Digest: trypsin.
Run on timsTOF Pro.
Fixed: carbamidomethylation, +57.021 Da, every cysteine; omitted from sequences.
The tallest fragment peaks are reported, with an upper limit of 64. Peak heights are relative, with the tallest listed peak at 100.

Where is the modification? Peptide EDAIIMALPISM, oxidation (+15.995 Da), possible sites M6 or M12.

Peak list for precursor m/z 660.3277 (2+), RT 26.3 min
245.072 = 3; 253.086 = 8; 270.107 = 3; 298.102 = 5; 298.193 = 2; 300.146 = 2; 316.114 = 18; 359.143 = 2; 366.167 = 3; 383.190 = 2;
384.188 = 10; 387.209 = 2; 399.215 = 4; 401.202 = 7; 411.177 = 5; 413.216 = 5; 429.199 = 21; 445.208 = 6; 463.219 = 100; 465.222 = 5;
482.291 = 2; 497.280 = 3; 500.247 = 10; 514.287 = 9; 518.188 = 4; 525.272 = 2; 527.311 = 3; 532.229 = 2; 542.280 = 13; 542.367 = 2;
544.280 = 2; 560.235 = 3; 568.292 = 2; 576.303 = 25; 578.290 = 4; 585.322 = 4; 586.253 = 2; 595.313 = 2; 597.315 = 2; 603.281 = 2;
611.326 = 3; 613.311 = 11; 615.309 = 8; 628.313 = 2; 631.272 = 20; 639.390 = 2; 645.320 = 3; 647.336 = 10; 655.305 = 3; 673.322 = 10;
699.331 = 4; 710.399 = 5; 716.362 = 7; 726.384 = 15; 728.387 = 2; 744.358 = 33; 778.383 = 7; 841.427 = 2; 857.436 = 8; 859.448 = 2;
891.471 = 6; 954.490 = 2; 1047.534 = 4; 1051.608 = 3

Result: site M12, EDAIIMALPISM[Oxidation]. The fragment evidence, y4 at 463.219, y5 at 576.303 and b7 at 744.358, agrees with M12 but not with M6.

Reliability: near certain, 99%
Peak labels: y4 463.219, b7 744.358, y5 576.303, b4 429.199, b3 316.114, b5 542.280, y6 647.336, b6 673.322, a5 514.287, y2 253.086, b8 857.436, a4 401.202, y7 778.383, a7 716.362, y4-H2O 445.208, y8 891.471, b3-H2O 298.102, b2 245.072, b6-H2O 655.305, y3 366.167, b9 954.490